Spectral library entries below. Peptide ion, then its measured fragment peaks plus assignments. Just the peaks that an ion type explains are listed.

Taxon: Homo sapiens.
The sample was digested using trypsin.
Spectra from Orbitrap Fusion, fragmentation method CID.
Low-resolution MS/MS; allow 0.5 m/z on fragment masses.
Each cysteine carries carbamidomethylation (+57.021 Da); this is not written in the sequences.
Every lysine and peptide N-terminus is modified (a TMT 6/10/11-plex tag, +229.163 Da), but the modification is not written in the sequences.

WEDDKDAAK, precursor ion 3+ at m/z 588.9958
376.3 (rel. int. 9) (y1)
377.3 (rel. int. 2) (y1 M+1)
416.3 (rel. int. 5) (b1)
495.9 (rel. int. 100) (y5++)
518.4 (rel. int. 50) (y3)
519.5 (rel. int. 7) (y3 M+1)
545.2 (rel. int. 8) (b2)
546.3 (rel. int. 3) (b2 M+1)
553.5 (rel. int. 72) (y6++)
567.0 (rel. int. 16) (b5++)
583.0 (rel. int. 10) (prec-H2O+++)
611.0 (rel. int. 12) (y7++)
624.5 (rel. int. 82) (b6++)
633.2 (rel. int. 5) (y4)
634.3 (rel. int. 2) (y4 M+1)
660.1 (rel. int. 52) (b3 or b7++)
675.5 (rel. int. 16) (y8++)
775.2 (rel. int. 39) (b4)
776.3 (rel. int. 10) (b4 M+1)
Probability correct: 99%